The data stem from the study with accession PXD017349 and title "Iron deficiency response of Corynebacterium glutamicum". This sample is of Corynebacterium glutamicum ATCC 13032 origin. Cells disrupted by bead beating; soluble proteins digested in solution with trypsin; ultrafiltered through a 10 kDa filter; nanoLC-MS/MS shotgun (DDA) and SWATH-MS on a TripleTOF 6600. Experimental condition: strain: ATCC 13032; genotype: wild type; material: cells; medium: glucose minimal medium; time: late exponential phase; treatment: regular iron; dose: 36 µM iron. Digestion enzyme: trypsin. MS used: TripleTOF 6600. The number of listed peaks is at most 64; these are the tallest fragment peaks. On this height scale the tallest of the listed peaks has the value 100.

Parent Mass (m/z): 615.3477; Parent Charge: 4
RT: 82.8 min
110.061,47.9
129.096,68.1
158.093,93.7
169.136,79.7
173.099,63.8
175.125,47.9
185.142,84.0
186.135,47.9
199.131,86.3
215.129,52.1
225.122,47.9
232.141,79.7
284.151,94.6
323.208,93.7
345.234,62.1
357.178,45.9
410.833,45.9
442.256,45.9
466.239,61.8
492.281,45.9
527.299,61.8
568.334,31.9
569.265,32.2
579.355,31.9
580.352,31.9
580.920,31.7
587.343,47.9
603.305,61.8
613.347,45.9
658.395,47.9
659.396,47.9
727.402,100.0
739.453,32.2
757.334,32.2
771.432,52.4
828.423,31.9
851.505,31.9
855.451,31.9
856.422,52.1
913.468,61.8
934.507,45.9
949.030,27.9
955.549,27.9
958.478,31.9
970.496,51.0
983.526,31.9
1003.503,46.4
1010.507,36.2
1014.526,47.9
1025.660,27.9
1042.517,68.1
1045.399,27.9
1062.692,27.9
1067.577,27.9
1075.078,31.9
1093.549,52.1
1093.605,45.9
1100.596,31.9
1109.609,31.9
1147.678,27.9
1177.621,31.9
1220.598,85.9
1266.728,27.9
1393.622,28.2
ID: VIPGPVSVAGIDRVDEPVAELLGR [0.90]
Elemental formula: C109H184N30O34 | Calculated monoisotopic mass: 2457.3591 Da | Explained intensity: 13% | Bond coverage: 6 of 23 | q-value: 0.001 | From protein: 3-oxoacyl-(Acyl-carrier-protein) synthase (Cgl0836, Q8NS46) | Location: 816-839 | Species: Corynebacterium glutamicum | Precursor neutral mass: 2457.362 Da
Labelled peaks:
* 158.093 = y1-NH3
* 232.141 = y2
* 587.343 = y5
* 658.395 = y6
* 492.281 = y9++
* 739.453 = y7-H2O
* 855.451 = y16++
* 1075.078 = y21++